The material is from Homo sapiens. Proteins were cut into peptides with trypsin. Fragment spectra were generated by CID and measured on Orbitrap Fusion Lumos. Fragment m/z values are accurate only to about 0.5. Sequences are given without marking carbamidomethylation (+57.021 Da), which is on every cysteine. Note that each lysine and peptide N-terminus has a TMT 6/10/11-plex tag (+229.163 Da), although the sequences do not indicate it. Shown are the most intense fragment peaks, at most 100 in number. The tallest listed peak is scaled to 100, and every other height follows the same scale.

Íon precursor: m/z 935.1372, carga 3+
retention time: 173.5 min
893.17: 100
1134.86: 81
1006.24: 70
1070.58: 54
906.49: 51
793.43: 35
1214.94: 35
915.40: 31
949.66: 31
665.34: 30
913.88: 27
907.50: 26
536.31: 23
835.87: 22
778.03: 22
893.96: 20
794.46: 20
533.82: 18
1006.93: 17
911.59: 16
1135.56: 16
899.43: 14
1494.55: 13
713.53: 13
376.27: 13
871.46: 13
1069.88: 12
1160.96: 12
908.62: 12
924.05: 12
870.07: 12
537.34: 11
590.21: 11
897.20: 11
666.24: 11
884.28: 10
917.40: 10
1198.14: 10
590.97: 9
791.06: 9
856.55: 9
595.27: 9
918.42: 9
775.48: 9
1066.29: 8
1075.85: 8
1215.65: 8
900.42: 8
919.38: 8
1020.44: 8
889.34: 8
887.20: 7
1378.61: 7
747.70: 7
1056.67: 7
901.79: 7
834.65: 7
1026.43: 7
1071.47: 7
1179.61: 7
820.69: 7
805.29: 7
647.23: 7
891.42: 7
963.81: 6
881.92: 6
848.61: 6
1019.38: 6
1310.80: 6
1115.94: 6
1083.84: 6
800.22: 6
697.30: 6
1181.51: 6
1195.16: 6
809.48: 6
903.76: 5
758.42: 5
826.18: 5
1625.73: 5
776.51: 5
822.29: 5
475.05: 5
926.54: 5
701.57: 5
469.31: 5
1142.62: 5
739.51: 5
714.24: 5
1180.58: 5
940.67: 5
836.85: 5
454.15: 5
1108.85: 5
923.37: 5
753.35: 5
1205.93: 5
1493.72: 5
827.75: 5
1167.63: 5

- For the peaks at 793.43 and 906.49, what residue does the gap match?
  The spacing of 113.06 matches leucine or isoleucine (L/I), whose residue mass is 113.08.

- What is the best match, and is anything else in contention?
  {"EHVTLQELMDEDDILQECK": "secure, 99%"}

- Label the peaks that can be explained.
  376.27 is y1, 536.31 is y2, 665.34 is y3, 793.43 is y4, 906.49 is y5, 1378.61 is y9, 1493.72 is y10, 595.27 is b3, 809.48 is b5, 469.31 is b6(2+), 533.82 is b7(2+), 1179.61 is b8, 1310.80 is b9, 713.53 is b10(2+), 778.03 is b11(2+), 835.87 is b12(2+), 893.17 is b13(2+), 949.66 is b14(2+), 1006.24 is b15(2+), 1069.88 is b16(2+), 1134.86 is b17(2+), 1214.94 is b18(2+), 775.48 is y4-H2O, 666.24 is y3 isotope, 776.51 is y4-H2O isotope, 794.46 is y4 isotope, 907.50 is y5 isotope, 1180.58 is b8 isotope

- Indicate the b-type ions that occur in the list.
  b3, b5, b6, b7, b8, b9, b10, b11, b12, b13, b14, b15, b16, b17 and b18.